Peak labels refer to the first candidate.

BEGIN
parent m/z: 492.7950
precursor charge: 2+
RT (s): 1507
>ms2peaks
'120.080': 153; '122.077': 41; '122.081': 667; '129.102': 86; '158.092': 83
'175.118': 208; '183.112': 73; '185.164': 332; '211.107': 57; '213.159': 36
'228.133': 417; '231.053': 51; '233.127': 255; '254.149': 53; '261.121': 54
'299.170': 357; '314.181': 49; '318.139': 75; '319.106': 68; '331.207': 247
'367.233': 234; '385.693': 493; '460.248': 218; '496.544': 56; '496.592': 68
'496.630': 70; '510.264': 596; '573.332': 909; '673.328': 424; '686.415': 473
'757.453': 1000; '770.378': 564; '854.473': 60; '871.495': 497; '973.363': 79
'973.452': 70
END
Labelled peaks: y1+ at 175.118; y3+ at 331.207; y4+ at 460.248; y5+ at 573.332; y6+ at 686.415; y7+ at 757.453; y8+ at 871.495; b2+ at 228.133; b3+ at 299.170; y1-NH3+ at 158.092; y3-NH3+ at 314.181; y8-NH3+ at 854.473; b2-NH3+ at 211.107
Likeliest peptide: INAILEGVR, 0.99
PTMs: none | Chemical formula: C43H77N13O13 | Cleavages seen: 7 of 8 | From protein: Acetyl-CoA synthetase (SS50377_17557, K7R1J6) | Location: 654-662 | Residues the ladder does not order: G7-V8

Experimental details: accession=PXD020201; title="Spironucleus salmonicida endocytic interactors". Material from Spironucleus salmonicida was analysed. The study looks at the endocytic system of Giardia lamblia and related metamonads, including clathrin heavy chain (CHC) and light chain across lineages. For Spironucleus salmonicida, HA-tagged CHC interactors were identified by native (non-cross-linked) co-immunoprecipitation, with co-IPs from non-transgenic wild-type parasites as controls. Recorded for this sample: extract: native anti-HA co-immunoprecipitation eluate. Protein digestion was performed with trypsin. Which instrument? Orbitrap Fusion Lumos.